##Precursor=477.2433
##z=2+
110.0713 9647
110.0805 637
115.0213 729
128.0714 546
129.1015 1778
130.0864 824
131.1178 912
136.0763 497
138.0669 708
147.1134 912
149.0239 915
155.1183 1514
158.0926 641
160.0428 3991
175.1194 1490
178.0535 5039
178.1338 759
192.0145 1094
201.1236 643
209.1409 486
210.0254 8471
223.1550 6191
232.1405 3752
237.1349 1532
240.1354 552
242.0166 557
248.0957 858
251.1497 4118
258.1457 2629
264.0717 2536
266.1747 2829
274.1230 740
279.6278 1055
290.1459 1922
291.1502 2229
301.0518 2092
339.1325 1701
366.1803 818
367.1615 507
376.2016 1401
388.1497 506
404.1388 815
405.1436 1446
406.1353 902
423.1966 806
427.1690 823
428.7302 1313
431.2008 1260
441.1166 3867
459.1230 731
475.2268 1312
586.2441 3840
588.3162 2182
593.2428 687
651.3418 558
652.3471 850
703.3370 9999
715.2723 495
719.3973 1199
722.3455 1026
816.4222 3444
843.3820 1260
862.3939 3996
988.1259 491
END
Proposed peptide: HIDIGADGR [secure, 99%]
PTMs: none
Theoretical neutral mass: 952.4726 Da
Error: -0.6 ppm
Bond coverage: 6 of 8
Taxon: Homo sapiens
Observed mass: 952.472 Da
Order not shown by the fragments: G5-D7
What each peak is:
175.1194	y1
232.1405	y2
475.2268	y5
588.3162	y6
703.3370	y7
816.4222	y8
251.1497	b2
366.1803	b3
240.1354	b4++
722.3455	b7
158.0926	y1-NH3
223.1550	a2
110.0713	imm. H

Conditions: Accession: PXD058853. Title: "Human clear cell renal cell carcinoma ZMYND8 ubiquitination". Organism: Homo sapiens. The study asks how the ubiquitin ligase adaptor SPOP modifies ZMYND8 in clear cell renal cell carcinoma and drives mTOR inhibitor resistance. For this dataset, tagged ZMYND8 was co-expressed with ubiquitin and SPOP in 293T cells and immunopurified (anti-HA or anti-Flag) to map ubiquitination sites. Sample details: strain: HEK293T; material: cell lysate immunoprecipitate; genotype: overexpression of tagged ZMYND8, ubiquitin and SPOP. The peptides come from proteins digested with trypsin. Spectra were acquired on LTQ Orbitrap Elite. Fragment m/z values are singly charged equivalents where a charge could be assigned, and as recorded otherwise.